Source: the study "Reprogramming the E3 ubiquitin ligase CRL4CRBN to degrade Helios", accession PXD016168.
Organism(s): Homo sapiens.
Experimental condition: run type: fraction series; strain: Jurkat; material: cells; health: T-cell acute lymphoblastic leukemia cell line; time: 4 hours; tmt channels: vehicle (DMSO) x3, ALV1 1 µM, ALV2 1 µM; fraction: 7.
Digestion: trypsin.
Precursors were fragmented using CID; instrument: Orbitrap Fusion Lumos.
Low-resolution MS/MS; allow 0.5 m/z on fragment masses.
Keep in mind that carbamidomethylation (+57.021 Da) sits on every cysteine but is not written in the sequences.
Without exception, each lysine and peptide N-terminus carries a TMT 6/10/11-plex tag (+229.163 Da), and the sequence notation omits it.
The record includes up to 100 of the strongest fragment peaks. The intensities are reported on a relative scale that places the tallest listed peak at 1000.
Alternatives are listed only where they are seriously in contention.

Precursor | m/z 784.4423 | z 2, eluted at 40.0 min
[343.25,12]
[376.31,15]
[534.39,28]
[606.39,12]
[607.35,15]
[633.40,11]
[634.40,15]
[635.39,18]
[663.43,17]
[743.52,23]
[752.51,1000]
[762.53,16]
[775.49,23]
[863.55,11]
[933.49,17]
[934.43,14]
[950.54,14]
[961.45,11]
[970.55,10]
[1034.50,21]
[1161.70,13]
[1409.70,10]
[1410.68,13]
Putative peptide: LM(+15.99)QSTVESAK
Match probability: 90%
Calculated monoisotopic mass: 1566.8693 Da; Backbone bonds with an ion: 4 of 9; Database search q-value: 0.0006; Species: Homo sapiens; Specificity: one end was not made by the enzyme; Order not fixed by the main ion series: M2-V6, S8-A9
Ions assigned:
mz,ion
534.39,y3
775.49,parent-H2O++
1034.50,b7
663.43,y4
376.31,y1
343.25,b1